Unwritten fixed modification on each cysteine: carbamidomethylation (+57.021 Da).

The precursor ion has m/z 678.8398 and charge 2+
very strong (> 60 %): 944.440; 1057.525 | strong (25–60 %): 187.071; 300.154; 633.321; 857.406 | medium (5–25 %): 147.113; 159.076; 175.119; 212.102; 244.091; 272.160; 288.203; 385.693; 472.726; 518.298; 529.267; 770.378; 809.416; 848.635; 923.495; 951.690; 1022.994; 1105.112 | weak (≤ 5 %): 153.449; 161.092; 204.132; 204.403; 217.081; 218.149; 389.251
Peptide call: DAILSSHDETLR 99%
Modifications: none; Elemental formula: C56H93N17O22; Calculated monoisotopic mass: 1355.6681 Da; Mass error: -2.3 ppm; Explained intensity: 85%; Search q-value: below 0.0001; Organism: Bdellovibrio bacteriovorus; Observed mass: 1355.665 Da; Order not shown by the fragments: D1-A2
Peak identities:
159.076 → a2+
175.119 → y1+
187.071 → b2+
272.160 → a3+
288.203 → y2+
300.154 → b3+
385.693 → y6++
389.251 → y3+
472.726 → y8++
518.298 → y4+
529.267 → y9++
633.321 → y5+
770.378 → y6+
857.406 → y7+
944.440 → y8+
1057.525 → y9+

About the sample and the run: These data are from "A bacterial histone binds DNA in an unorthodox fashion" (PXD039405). Recorded for this sample: organism: Bdellovibrio bacteriovorus; material: cells; extract: whole cell extract; method: Q Exactive, HCD, 120 min gradient. Peptides were produced with trypsin as the protease. Precursors were fragmented using HCD.